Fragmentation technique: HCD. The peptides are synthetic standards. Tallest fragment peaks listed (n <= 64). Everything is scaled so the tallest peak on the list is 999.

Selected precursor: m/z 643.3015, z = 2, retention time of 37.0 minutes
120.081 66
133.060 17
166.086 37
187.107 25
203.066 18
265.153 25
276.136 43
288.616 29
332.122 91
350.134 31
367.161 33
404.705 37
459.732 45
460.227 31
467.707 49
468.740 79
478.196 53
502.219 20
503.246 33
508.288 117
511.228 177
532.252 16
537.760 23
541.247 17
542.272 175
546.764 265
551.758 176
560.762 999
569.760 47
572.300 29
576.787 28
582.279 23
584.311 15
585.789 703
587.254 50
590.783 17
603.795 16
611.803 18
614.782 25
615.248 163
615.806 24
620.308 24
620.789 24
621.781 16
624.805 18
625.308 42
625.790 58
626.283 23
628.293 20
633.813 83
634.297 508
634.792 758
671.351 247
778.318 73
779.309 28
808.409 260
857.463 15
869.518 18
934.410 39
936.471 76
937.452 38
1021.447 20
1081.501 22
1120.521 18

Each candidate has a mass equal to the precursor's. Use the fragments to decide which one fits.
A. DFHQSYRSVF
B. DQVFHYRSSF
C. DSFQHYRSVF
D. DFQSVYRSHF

Option C: DSFQHYRSVF. b and y ions with a match: 13 for A, 4 for B, 21 for C and 7 for D.

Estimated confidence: 0.99
Interpreted peaks: 120.081 [imm(F)], 166.086 [y(1)], 187.107 [internal-SV], 203.066 [b(2)], 265.153 [y(2)], 276.136 [internal-FQ], 332.122 [b(3)-H2O], 350.134 [b(3)], 404.705 [y(6)^2], 459.732 [y(7)-H2O^2], 460.227 [y(7)-NH3^2], 467.707 [b(7)^2], 468.740 [y(7)^2], 478.196 [b(4)], 502.219 [b(8)-H2O^2], 508.288 [y(4)], 511.228 [b(8)^2], 542.272 [y(8)^2], 551.758 [b(9)-H2O^2], 560.762 [b(9)^2], 576.787 [y(9)-H2O^2], 585.789 [y(9)^2], 587.254 [a(5)], 615.248 [b(5)], 634.297 [parent-H2O^2], 634.792 [parent-NH3^2], 671.351 [y(5)], 778.318 [b(6)], 808.409 [y(6)], 934.410 [b(7)], 936.471 [y(7)], 1021.447 [b(8)], 1120.521 [b(9)]